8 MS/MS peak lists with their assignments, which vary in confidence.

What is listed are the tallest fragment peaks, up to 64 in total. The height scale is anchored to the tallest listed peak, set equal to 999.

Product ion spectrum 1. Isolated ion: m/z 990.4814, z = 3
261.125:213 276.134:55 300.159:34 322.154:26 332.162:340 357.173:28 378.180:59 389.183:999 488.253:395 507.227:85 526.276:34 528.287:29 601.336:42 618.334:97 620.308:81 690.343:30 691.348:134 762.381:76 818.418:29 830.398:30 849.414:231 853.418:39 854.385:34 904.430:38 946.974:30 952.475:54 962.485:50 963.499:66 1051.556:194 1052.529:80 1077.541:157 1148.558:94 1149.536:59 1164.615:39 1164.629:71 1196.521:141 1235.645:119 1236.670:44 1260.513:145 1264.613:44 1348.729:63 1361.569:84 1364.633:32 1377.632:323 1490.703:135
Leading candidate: ALSSHLEDVVLALLM(ox)TPSEYDAFEM(ox)R
Assignment confidence: 90%
Molecular formula: C130H205N31O44S2; Share of listed intensity explained: 21%; Bonds covered: 9 of 25; Source protein: Annexin (anxa1b, Q804H1); Residues the ladder does not order: A1-D8, L14-M15, P17-E24, M25-R26
Ion assignments: 322.154 y2, 526.276 b10(2+), 618.334 b12(2+), 853.418 b8, 952.475 b9, 1051.556 b10, 1164.629 b11, 1196.521 y10-CH4SO, 1235.645 b12, 1260.513 y10, 1348.729 b13, 1361.569 y11

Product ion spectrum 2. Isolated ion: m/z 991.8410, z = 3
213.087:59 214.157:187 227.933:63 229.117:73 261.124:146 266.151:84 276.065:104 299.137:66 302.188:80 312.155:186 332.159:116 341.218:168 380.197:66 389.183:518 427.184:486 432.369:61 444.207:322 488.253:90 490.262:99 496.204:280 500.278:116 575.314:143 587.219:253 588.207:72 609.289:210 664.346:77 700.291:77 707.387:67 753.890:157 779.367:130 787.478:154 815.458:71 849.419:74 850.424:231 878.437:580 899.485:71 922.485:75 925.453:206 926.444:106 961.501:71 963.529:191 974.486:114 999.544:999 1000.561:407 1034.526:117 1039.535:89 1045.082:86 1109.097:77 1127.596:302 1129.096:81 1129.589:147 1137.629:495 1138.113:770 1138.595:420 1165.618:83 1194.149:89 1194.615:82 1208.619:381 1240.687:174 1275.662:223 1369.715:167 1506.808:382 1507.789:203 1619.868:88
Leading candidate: (pyro)-QSLDC(cam)LGEQVQLIHELQPDVILEASR
Assignment confidence: 99%
Molecular formula: C128H209N35O44S; Share of listed intensity explained: 39%; Bonds covered: 13 of 25; Source protein: Utrophin isoform X1 (utrn, A0AC58INB8); Residues the ladder does not order: Q1-L3, E8-L12, P18-D19, V20-I21, L22-R26
Ion assignments: 312.155 b3, 341.218 VQL internal, 427.184 b4, 500.278 y9(2+), 575.314 y5, 587.219 b5, 700.291 b6, 753.890 y13(2+), 787.478 y7, 922.485 y16-NH3(2+), 999.544 y9, 1109.097 y19(2+), 1127.596 y10, 1129.096 y20-NH3(2+), 1129.589 y20-NH3(2+) iso1, 1137.629 y20(2+), 1194.149 y21(2+), 1240.687 y11, 1369.715 y12, 1506.808 y13, 1619.868 y14

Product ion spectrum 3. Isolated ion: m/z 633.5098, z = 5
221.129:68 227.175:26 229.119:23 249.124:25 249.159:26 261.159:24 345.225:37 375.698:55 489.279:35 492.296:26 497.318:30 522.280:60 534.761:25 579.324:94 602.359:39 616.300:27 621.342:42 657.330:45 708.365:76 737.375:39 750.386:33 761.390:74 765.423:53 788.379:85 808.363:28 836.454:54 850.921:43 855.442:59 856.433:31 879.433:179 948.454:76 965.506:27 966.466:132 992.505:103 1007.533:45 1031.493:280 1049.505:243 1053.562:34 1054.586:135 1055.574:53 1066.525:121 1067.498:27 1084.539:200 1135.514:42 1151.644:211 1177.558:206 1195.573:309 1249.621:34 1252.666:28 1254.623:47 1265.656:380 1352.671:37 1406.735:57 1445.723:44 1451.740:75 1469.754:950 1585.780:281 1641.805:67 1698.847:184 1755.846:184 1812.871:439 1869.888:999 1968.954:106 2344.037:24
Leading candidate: REVHVEESTQVGGGGGDPFRDVFESFLGR
Assignment confidence: 99%
Molecular formula: C137H207N41O46; Share of listed intensity explained: 59%; Bonds covered: 17 of 28; Source protein: Filamin-C isoform X1 (flnca, A0AC58IZ27); Residues the ladder does not order: R1-H4, G16-D17, P18-V22, L27-R29
Ion assignments: 229.119 EV internal, 261.159 FL internal, 345.225 y3, 375.698 b6(2+), 492.296 y4, 522.280 b4, 579.324 y5, 621.342 b5, 708.365 y6, 750.386 b6, 855.442 y7, 879.433 b7, 948.454 b8-H2O, 966.466 b8, 1049.505 b9-H2O, 1067.498 b9, 1177.558 b10-H2O, 1195.573 b10, 1451.740 y12-H2O, 1469.754 y12, 1641.805 y14, 1755.846 y16, 1812.871 y17, 1869.888 y18, 1968.954 y19

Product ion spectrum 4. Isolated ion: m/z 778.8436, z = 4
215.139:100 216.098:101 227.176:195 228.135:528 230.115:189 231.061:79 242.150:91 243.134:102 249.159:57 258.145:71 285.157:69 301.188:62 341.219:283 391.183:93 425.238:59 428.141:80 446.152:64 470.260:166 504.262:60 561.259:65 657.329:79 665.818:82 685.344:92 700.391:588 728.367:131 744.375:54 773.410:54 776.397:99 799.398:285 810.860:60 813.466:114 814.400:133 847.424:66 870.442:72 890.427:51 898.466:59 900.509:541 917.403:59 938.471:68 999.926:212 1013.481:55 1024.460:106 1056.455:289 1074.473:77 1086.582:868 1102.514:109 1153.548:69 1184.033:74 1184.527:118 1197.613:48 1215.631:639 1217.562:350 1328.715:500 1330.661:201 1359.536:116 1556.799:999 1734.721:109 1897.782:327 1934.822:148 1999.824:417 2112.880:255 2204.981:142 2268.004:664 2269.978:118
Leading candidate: DDNTATGAVGVLTYDLFHMQNHM(ox)C(cam)TER
Assignment confidence: 50%
Competing matches: DDNTATGAVGVLTYDLFHM(ox)QNHMC(cam)TER (prob. 40%)
The fragments leave the site open.
Source protein: Bryoporin-like isoform X1 (LOC100534815, A0AC58IAY8)
Ion assignments, assuming the first: 231.061 b2, 428.141 b4-H2O, 446.152 b4, 999.926 y15(2+), 1024.460 y16-CH4SO(2+), 1056.455 y16(2+), 1184.033 y19(2+), 1184.527 y19(2+) iso1, 1359.536 y10, 1734.721 y13, 1897.782 y14, 1934.822 y15-CH4SO, 2268.004 y18

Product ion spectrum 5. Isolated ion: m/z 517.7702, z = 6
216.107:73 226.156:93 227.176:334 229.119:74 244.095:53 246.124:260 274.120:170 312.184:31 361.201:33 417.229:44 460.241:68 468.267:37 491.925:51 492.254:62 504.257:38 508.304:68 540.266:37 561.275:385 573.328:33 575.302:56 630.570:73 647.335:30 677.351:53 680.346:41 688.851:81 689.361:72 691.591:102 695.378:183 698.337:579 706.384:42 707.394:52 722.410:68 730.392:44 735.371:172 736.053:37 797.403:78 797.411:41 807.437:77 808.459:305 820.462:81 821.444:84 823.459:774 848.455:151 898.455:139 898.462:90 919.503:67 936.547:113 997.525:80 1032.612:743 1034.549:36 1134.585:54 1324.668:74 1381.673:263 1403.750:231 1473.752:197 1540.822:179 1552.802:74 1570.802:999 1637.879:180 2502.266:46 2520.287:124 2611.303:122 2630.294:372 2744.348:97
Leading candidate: ILLDQGQEHTVETPHGVLHVTVHGSGNAR
Assignment confidence: 99%
Molecular formula: C133H213N43O43; Share of listed intensity explained: 33%; Bonds covered: 14 of 28; Source protein: Protein NDRG2 (ndrg2, Q5PR98); Residues the ladder does not order: D4-H9, T10-T13, G16-L18, G26-R29
Ion assignments: 227.176 b2, 417.229 y4, 504.257 y5, 561.275 y6, 698.337 y7, 797.403 y8, 898.455 y9, 997.525 y10, 1034.549 y20(2+), 1134.585 y11, 1381.673 y26(2+), 1403.750 y14, 1540.822 y15, 1637.879 y16, 2502.266 y24-NH3, 2630.294 y25-NH3, 2744.348 y26-H2O

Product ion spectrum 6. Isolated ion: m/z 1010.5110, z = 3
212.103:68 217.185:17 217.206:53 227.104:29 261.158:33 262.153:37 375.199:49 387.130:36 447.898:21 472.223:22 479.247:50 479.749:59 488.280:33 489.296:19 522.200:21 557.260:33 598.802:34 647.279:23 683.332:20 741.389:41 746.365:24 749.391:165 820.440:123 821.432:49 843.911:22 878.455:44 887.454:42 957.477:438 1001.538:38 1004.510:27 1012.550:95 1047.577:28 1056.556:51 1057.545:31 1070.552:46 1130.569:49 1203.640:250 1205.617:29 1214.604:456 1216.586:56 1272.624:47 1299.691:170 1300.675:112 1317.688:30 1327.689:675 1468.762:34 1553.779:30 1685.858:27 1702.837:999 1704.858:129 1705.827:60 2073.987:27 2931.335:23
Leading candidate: GLRDDALSELSGIPEC(cam)IFVHAGGFIGGNK
Assignment confidence: 99%
Molecular formula: C133H209N37O42S; Share of listed intensity explained: 74%; Bonds covered: 15 of 28; Source protein: Myg1 exonuclease (myg1, A0A140LG01); Residues the ladder does not order: G1-D5, A6-L7, S8-E9, S11-G12, P14-E15, C16-I17, G22-F24, N28-K29
Ion assignments: 227.104 PE internal, 261.158 y2, 375.199 y4, 479.247 y10(2+), 479.749 y10(2+) iso1, 488.280 y5, 557.260 b5, 598.802 b12-H2O(2+), 741.389 b7, 749.391 y8, 820.440 y9, 957.477 b9, 1004.510 prec-H2O(3+), 1056.556 y11, 1070.552 b10, 1203.640 y12, 1214.604 b12, 1299.691 y13-NH3, 1327.689 b13, 1553.779 b15, 1702.837 y16

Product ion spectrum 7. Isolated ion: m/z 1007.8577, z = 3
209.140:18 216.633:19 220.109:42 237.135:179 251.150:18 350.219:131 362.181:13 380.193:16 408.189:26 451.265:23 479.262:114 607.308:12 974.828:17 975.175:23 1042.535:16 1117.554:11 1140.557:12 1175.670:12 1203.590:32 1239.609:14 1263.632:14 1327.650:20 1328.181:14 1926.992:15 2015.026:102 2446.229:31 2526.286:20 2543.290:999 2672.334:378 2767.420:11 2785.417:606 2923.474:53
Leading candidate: VHLEPGSYVILASTYRPNQQGEFFLR
Assignment confidence: 60%
Competing matches: something unlisted (prob. 40%)
Ion assignments: 209.140 a2, 237.135 b2, 251.150 HL internal, 350.219 b3, 362.181 HLE-H2O internal, 380.193 HLE internal, 451.265 a4, 479.262 b4, 974.828 y25(3+), 1263.632 y22-NH3(2+), 1327.650 y23-H2O(2+), 1328.181 y23-NH3(2+), 1926.992 y16, 2446.229 y21, 2526.286 y22-NH3, 2543.290 y22, 2672.334 y23, 2767.420 y24-H2O, 2785.417 y24

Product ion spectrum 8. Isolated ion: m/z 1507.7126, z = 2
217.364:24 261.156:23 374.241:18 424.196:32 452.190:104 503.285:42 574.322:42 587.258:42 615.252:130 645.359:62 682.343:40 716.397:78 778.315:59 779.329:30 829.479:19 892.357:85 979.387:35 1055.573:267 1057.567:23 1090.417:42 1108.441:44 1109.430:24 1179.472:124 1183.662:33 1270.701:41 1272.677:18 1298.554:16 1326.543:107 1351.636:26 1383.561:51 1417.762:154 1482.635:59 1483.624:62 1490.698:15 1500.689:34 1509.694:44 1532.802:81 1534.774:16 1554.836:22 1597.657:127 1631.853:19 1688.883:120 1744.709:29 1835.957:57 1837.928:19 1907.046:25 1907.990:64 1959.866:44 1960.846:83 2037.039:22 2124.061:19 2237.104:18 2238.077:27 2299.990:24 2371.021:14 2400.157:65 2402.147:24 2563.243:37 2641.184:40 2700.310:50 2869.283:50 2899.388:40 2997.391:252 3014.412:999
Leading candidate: DAQHYYNSEAFGVDFSKPEIAAAEINK
Assignment confidence: 99%
Molecular formula: C135H196N34O45; Share of listed intensity explained: 77%; Bonds covered: 23 of 26; Residues the ladder does not order: A2-Q3, P18-E19, N26-K27
Ion assignments: 261.156 y2, 374.241 y3, 424.196 a4, 452.190 b4, 503.285 y4, 574.322 y5, 587.258 a5, 615.252 b5, 645.359 y6, 716.397 y7, 778.315 b6, 829.479 y8, 892.357 b7, 979.387 b8, 1055.573 y10, 1090.417 b9-H2O, 1108.441 b9, 1179.472 b10, 1183.662 y11, 1270.701 y12, 1326.543 b11, 1383.561 b12, 1417.762 y13, 1482.635 b13, 1532.802 y14, 1597.657 b14, 1631.853 y15, 1688.883 y16, 1744.709 b15, 1835.957 y17, 1959.866 b17, 2237.104 y21, 2400.157 y22, 2563.243 y23, 2641.184 b24, 2700.310 y24, 2899.388 y26, 3014.412 prec

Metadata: Organism(s): Danio rerio. Protease: trypsin. Data were collected on Q Exactive HF. Fragment peaks have been charge-reduced to 1+ wherever their charge could be determined.